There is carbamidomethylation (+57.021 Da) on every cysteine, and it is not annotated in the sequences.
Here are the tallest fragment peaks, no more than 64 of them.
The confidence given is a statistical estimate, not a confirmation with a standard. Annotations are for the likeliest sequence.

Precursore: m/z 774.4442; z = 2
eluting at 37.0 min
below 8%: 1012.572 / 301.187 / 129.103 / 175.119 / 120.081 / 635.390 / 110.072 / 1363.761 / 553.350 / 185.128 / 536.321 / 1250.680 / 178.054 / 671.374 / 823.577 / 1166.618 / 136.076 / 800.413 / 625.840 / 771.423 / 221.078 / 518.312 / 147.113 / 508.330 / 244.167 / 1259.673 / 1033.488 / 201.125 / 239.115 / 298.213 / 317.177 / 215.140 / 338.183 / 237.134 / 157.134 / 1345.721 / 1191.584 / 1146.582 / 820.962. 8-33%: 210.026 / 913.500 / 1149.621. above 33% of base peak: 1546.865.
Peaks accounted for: 147.11 y1 +K, 244.17 y2 +P, 301.19 y3 +G, 671.37 y7, 800.41 y8 +E, 913.50 y9 +L, 1012.57 y10 +V, 1149.62 y11 +H, 1250.68 y12 +T, 625.84 y12²⁺, 1363.76 y13 +L, 185.13 b2 +AL, 298.21 b3 +L, 536.32 b5 +TH, 635.39 b6 +V, 129.10 y1-H2O, 518.31 b5-H2O, 157.13 a2, 338.18 int THV, 110.07 immonium H
Proposed peptides: {"ALLTHVLEALADGPK": "confident, 99%"}
PTMs: none; Molecular formula: C70H118N18O21; Theoretical neutral mass: 1546.8719 Da; Mass error: +1.3 ppm

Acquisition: Source organism: Acanthamoeba castellanii str. Neff. Cysts bead-beaten, cyst walls purified on Percoll gradient and membrane filtration, reduced, alkylated, trypsin or chymotrypsin digestion; C18 nanoUPLC, 2-40% ACN gradient 40 or 90 min, Q Exactive or Q Exactive HF, data-dependent. Conditions of this sample: strain: Neff; material: purified mature cyst walls. Digestion: trypsin.